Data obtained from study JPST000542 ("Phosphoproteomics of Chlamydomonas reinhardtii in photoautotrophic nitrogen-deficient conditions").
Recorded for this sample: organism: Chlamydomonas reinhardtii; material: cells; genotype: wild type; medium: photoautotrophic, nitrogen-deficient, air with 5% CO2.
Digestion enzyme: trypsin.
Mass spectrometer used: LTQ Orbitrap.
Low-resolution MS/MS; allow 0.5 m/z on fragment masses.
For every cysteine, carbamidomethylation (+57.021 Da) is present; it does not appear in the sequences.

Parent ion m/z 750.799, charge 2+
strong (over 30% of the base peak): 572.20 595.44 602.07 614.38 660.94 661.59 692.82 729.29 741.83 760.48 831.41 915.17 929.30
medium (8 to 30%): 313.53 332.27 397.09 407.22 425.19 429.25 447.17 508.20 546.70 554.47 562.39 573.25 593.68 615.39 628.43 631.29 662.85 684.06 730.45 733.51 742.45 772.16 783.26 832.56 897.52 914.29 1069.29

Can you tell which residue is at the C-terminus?
K = lysine.

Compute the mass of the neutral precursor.
1499.583 Da, the result of (m/z minus 1.00728) times 2.

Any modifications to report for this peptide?
Yes, it carries cyclisation to pyroglutamate on the N-terminus, oxidation on M5 and phosphorylation on S8.

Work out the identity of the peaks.
332.27: y3
447.17: y4
562.39: y5
729.29: y6
929.30: y8
595.44: y10^2
425.19: b4
572.20: b5
772.16: b7
429.25: y4-H2O
631.29: y6-H3PO4
831.41: y8-H3PO4
407.22: b4-H2O
397.09: a4
741.83: parent-H2O^2
573.25: b5 13C
730.45: y6 13C
832.56: y8-H3PO4 13C

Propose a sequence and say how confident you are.
[Gln->pyro-Glu]-QAELM[Oxidation]AES[Phospho]DDGKK (prob. 99%)

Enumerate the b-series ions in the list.
b4, b5 and b7.

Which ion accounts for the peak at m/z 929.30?
m/z 929.30 is assigned as y8, that is, the last 8 residues (AESDDGKK), charge 1+.

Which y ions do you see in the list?
y3, y4, y5, y6, y8 and y10.